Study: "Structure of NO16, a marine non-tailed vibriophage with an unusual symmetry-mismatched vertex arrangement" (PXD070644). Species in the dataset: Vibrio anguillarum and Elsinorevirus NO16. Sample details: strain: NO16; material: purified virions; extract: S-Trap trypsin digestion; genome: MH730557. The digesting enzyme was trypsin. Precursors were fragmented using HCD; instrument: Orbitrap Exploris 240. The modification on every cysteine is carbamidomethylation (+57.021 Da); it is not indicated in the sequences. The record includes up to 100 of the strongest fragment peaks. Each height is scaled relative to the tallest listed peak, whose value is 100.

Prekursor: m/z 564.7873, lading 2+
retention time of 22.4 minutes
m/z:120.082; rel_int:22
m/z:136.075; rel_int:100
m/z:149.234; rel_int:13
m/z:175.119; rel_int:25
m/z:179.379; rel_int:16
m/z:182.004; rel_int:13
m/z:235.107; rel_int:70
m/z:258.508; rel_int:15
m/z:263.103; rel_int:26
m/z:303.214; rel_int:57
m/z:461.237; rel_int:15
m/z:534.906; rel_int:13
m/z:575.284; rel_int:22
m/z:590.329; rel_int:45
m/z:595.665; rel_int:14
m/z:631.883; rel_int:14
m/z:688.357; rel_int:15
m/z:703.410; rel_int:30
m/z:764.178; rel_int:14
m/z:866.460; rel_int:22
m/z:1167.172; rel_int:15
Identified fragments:
  175.119 y1
  303.214 y2
  590.329 y5
  703.410 y6
  263.103 b2
  235.107 a2
  120.082 imm. F
  136.075 imm. Y
Leading candidate: DFYLTADKR
How sure: almost certain, 99%
PTMs: none
Elemental formula: C51H77N13O16
Mass error: -1.0 ppm
Intensity explained: 65%
Backbone bonds with an ion: 5 of 8
Protein's organism: Vibrio anguillarum
Precursor neutral mass: 1127.560 Da
Order not shown by the fragments: D1-F2, T5-D7